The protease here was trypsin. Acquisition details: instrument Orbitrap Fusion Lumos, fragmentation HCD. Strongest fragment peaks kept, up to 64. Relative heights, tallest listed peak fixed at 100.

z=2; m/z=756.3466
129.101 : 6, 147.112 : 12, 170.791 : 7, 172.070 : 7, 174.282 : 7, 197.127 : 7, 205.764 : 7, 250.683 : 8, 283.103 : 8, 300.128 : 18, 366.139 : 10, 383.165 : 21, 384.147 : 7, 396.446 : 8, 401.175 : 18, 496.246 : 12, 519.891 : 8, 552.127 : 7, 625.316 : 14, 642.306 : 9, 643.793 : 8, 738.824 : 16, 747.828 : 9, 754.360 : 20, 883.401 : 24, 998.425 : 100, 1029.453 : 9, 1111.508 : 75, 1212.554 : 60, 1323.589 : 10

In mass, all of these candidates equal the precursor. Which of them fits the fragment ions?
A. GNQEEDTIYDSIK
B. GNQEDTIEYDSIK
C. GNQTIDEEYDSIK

(C)
b and y ion matches: 5 for A, 6 for B and 10 for C.

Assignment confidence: 99%
Identified fragments:
  129.101 y1-H2O
  147.112 y1
  172.070 b2
  283.103 b3-NH3
  300.128 b3
  383.165 b4-H2O
  384.147 b4-NH3
  401.175 b4
  496.246 b5-H2O
  625.316 y5
  747.828 precursor-NH3²⁺
  754.360 y6
  883.401 y7
  998.425 y8
  1111.508 y9
  1212.554 y10
  1323.589 y11-NH3